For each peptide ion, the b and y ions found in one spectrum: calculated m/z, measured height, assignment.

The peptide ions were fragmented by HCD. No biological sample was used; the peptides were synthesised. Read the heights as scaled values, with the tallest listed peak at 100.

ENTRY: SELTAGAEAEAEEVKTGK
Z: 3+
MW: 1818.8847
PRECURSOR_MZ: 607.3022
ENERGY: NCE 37
(1190.590 7) y11
(1061.547 23) y10
(990.510 23) y9
(861.468 28) y8
(790.430 16) y7
(661.388 13) y6
(532.345 10) y5
(433.277 25) y4
(330.166 13) b3
(305.182 23) y3
(217.082 100) b2
(204.134 10) y2
(147.113 45) y1

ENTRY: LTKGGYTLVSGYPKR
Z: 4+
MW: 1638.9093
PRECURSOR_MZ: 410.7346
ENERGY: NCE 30
(1020.584 1) y9
(1020.572 1) b10
(919.536 3) y8
(834.472 3) b8
(806.452 21) y7
(721.388 22) b7
(713.396 1) y13²⁺
(707.383 100) y6
(649.349 13) y12²⁺
(620.838 1) y11²⁺
(620.832 1) b12²⁺
(620.352 55) y5
(620.340 55) b6
(563.330 11) y4
(510.795 10) y9²⁺
(510.790 10) b10²⁺
(509.616 10) y14³⁺
(475.933 7) y13³⁺
(460.272 20) y8²⁺
(457.277 3) b5
(417.740 1) b8²⁺
(403.730 84) y7²⁺
(400.267 73) y3
(361.198 4) b7²⁺
(354.195 100) y6²⁺
(343.234 1) b3
(340.866 1) y9³⁺
(310.679 14) y5²⁺
(310.674 14) b6²⁺
(307.184 2) y8³⁺
(303.214 5) y2
(282.169 9) y4²⁺
(269.489 2) y7³⁺
(215.139 17) b2
(200.637 11) y3²⁺
(175.119 16) y1
(152.111 2) y2²⁺

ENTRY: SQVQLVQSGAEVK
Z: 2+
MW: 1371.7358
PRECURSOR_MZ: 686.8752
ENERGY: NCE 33
(1157.652 23) y11
(1058.584 24) y10
(930.525 29) y9
(817.441 35) y8
(718.373 23) y7
(590.314 50) y6
(579.330 4) y11²⁺
(503.282 13) y5
(443.225 7) b4
(375.224 4) y3
(315.166 26) b3
(246.181 9) y2
(216.098 100) b2
(147.113 30) y1

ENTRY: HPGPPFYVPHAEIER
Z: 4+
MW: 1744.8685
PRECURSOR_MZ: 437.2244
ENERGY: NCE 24
(851.437 32) y7
(796.378 3) b7
(754.384 4) y6
(679.349 7) y11²⁺
(633.314 6) b6
(630.822 9) y10²⁺
(617.325 12) y5
(557.288 23) y9²⁺
(546.288 4) y4
(486.246 2) b5
(475.756 11) y8²⁺
(453.235 2) y11³⁺
(426.222 100) y7²⁺
(417.246 2) y3
(389.193 65) b4
(377.696 16) y6²⁺
(292.140 22) b3
(252.133 1) y6³⁺
(243.627 12) b5²⁺
(235.119 8) b2
(195.100 7) b4²⁺
(175.119 5) y1

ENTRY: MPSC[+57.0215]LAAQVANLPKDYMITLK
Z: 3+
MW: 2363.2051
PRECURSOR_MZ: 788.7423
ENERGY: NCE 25
(1117.090 33) y20²⁺
(1108.607 34) y9
(1068.563 81) y19²⁺
(1029.486 15) b10
(1025.047 34) y18²⁺
(945.032 34) y17²⁺
(888.490 100) y16²⁺
(859.380 19) b8
(852.971 50) y15²⁺
(817.453 25) y14²⁺
(753.423 28) y13²⁺
(703.889 12) y12²⁺
(589.247 16) b5
(554.807 38) y9²⁺
(476.163 12) b4
(316.133 13) b3
(260.197 20) y2
(229.101 22) b2
(147.113 19) y1

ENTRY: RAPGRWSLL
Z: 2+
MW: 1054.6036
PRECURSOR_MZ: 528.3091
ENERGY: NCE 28
(899.510 83) y8
(828.473 100) y7
(538.321 19) b5
(518.297 10) y4
(462.762 80) b8²⁺
(414.740 28) y7²⁺
(406.220 27) b7²⁺
(362.704 17) b6²⁺
(332.218 6) y3
(269.664 41) b5²⁺
(245.186 23) y2
(228.146 34) b2

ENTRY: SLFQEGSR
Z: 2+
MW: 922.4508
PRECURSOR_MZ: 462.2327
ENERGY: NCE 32
(836.426 1) y7
(723.342 100) y6
(605.293 1) b5
(576.274 52) y5
(476.250 1) b4
(448.215 51) y4
(418.717 1) y7²⁺
(362.175 7) y6²⁺
(348.192 3) b3
(319.172 29) y3
(288.640 2) y5²⁺
(262.151 2) y2
(201.123 33) b2
(175.119 6) y1

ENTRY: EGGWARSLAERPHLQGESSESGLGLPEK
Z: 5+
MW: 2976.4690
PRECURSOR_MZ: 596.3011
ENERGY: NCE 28
(1161.547 6) b22²⁺
(1089.520 6) b20²⁺
(1024.999 10) b19²⁺
(981.482 9) b18²⁺
(937.966 18) b17²⁺
(873.445 4) b16²⁺
(857.426 4) b8
(844.934 16) b15²⁺
(831.402 3) b24³⁺
(826.430 3) y23³⁺
(800.451 15) y8
(780.905 16) b14²⁺
(774.700 7) b22³⁺
(755.693 6) b21³⁺
(745.385 6) y21³⁺
(726.682 17) b20³⁺
(724.363 16) b13²⁺
(713.419 20) y7
(684.012 10) y19³⁺
(683.668 9) b19³⁺
(656.398 13) y6
(654.657 25) b18³⁺
(625.647 21) b17³⁺
(607.307 9) b11²⁺
(582.633 4) b16³⁺
(563.625 4) b15³⁺
(552.283 3) y11²⁺
(543.314 91) y5
(486.292 9) y4
(429.217 2) b8²⁺
(373.208 100) y3
(328.703 8) y6²⁺
(276.155 7) y2
(187.108 30) y3²⁺
(187.071 4) b2
(147.113 15) y1

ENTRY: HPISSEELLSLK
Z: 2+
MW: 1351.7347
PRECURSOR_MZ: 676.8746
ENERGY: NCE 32
(1215.683 43) y11
(1206.636 3) b11
(1118.630 33) y10
(1093.552 9) b10
(1005.546 72) y9
(918.514 14) y8
(893.436 30) b8
(831.482 6) y7
(780.352 29) b7
(702.440 9) y6
(651.310 6) b6
(608.345 35) y11²⁺
(573.397 14) y5
(522.267 1) b5
(503.764 2) b9²⁺
(460.313 21) y4
(447.222 4) b8²⁺
(435.235 3) b4
(390.680 3) b7²⁺
(347.229 47) y3
(260.197 28) y2
(235.119 100) b2
(147.113 47) y1

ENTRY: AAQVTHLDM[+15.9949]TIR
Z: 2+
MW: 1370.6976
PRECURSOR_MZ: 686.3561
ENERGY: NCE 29
(1229.631 2) y10
(1197.593 3) b11
(1101.572 24) y9
(1084.509 3) b10
(1002.504 71) y8
(983.461 3) b9
(901.456 56) y7
(836.426 15) b8
(764.397 37) y6
(721.399 19) b7
(651.313 47) y5
(650.838 26) y11²⁺
(615.319 38) y10²⁺
(608.315 19) b6
(599.300 1) b11²⁺
(551.290 30) y9²⁺
(536.286 24) y4
(501.755 34) y8²⁺
(492.234 1) b9²⁺
(471.256 20) b5
(451.232 22) y7²⁺
(389.251 6) y3
(370.208 30) b4
(288.203 5) y2
(271.140 100) b3
(175.119 23) y1
(143.081 15) b2